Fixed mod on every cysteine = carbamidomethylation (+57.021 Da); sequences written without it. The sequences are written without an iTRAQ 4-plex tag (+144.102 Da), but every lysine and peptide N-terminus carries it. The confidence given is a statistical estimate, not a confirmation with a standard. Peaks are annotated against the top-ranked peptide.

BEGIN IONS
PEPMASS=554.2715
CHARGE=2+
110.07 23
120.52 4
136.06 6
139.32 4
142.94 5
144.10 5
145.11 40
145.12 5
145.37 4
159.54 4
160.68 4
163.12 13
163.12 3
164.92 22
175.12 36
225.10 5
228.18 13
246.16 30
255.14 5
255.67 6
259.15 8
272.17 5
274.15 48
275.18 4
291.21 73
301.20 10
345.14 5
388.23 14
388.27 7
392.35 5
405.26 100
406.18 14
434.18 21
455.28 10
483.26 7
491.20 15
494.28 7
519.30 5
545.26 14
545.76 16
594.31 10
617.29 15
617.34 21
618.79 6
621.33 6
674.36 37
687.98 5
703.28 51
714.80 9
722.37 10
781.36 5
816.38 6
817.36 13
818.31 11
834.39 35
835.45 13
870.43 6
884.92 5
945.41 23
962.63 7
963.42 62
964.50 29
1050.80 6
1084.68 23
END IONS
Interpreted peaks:
145.11	cleaved tag
246.16	a1
274.15	b1
291.21	y1
388.23	y2-NH3
405.26	y2
406.18	a2
434.18	b2
491.20	b3
545.26	p-H2O(2+)
545.76	p-NH3(2+)
617.34	y4
674.36	y5
703.28	b5
816.38	y6-H2O
817.36	y6-NH3
834.39	y6
Call: ECGPDNK
Match probability: 99%
Lower-ranked matches: none close
PTMs: only the fixed ones; Precursor error: +1.3 ppm; Matched intensity: 53%; Protein's organism: Mus musculus; Order not fixed by the main ion series: P4-D5

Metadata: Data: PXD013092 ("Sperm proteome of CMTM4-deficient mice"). Biological source: Mus musculus. Experimental condition: material: sperm; itraq mix: Cmtm4 knockout and wild type. The peptides come from proteins digested with trypsin. Measured on Q Exactive.